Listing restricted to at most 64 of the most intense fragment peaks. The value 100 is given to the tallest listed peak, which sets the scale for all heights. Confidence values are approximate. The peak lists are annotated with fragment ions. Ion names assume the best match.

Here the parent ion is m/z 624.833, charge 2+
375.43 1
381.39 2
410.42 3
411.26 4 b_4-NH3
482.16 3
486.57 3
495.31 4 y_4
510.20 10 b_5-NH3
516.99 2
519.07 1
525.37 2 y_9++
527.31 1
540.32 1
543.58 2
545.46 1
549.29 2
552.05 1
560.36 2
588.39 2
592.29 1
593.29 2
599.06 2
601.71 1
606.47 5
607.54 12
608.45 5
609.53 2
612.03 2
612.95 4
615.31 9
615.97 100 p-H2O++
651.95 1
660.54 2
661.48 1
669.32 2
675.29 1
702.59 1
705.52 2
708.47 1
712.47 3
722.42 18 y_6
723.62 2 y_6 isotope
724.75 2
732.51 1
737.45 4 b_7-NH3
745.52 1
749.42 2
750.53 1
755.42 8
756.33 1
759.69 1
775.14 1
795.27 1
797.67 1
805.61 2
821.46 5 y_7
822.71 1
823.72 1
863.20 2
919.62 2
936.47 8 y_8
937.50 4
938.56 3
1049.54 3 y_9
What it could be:
* QAIDVNLNSFK | confident
Molecular formula: C55H89N15O18
Theoretical neutral mass: 1247.6510 Da
Bonds covered: 5 of 10
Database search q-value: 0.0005
Order taken from the database: Q1-A2, N6-L7, N8-K11

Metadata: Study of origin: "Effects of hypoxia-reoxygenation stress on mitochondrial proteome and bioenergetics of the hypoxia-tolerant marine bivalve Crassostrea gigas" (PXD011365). Organism of origin: Magallana gigas. Sample conditions: material: gill mitochondria. The digest was prepared with trypsin. The spectra were recorded with CID fragmentation. Fragments were measured at unit resolution, so match them within 0.5 m/z.